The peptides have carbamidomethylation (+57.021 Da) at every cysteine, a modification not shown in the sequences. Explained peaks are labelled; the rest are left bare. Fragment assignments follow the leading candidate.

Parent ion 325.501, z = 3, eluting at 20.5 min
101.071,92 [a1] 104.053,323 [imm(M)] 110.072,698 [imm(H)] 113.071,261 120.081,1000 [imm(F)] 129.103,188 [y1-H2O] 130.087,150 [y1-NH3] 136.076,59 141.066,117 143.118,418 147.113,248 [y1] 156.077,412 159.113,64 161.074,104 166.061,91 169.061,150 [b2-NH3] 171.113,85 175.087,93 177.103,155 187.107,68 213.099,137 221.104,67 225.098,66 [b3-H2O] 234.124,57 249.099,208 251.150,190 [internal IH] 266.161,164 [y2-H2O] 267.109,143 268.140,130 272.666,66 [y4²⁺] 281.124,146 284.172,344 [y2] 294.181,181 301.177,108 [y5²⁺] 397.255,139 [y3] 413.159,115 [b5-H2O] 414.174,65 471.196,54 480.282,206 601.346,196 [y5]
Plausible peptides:
#1 QGGMGFIHK | 99%
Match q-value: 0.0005
Measured neutral mass: 973.481 Da
Order not shown by the fragments: Q1-M4

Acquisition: Protein cleavage by trypsin. The measurements used Q Exactive HF as the mass spectrometer and HCD for fragmentation.